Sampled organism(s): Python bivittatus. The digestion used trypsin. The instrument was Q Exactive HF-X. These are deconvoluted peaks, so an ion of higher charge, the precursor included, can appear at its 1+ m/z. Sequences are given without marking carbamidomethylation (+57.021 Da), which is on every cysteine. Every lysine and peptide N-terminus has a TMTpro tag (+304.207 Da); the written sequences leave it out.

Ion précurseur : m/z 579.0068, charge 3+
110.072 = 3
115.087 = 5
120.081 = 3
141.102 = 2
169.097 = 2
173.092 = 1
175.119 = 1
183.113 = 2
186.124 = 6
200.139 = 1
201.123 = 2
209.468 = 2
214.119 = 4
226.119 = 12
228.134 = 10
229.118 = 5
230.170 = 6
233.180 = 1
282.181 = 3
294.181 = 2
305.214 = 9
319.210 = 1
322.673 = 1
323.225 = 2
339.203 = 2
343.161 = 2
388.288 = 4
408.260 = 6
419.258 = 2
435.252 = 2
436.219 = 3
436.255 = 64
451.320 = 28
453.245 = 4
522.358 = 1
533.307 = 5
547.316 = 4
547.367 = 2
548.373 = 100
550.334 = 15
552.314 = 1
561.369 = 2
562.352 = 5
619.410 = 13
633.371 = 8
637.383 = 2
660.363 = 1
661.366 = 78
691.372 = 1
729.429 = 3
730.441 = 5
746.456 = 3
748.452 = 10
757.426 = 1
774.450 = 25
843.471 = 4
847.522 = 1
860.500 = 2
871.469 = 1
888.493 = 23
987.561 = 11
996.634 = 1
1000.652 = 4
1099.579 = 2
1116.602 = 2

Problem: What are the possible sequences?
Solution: MPQLNVEAPK
P(correct): 0.99
Other candidates: n/a

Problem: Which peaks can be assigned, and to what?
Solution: y1 451.320, y2 548.373, y3 619.410, y4 748.452, y5 847.522, b1 436.255, b2 533.307, b3 661.366, b4 774.450, b5 888.493, b6 987.561, b7 1116.602, y4-H2O 730.441, b4-NH3 757.426, b5-NH3 871.469, b7-NH3 1099.579, a1 408.260, a3 633.371, a4 746.456, a5 860.500, int(AP-CO) 141.102, int(AP) 169.097, int(NV-CO) 186.124, int(LN-CO) 200.139, int(VE-CO) 201.123, int(NV) 214.119, int(PQ) 226.119, int(LN) 228.134, int(VE) 229.118, int(PQL) 339.203, int(NVE) 343.161, int(PQLN) 453.245, int(PQLNV) 552.314, tag ion 305.214

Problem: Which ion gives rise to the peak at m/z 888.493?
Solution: The peak at m/z 888.493 is assigned to b5, which represents the first 5 residues (MPQLN), charge 1+.

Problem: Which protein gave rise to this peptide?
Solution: LOW QUALITY PROTEIN: neuroblast differentiation-associated protein AHNAK-like (LOC103063636, A0A9F5N5L0), residues 1 to 10.

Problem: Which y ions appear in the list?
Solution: y1, y2, y3, y4 and y5.

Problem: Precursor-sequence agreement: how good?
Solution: A theoretical m/z of 579.0071 puts the error at -0.5 ppm.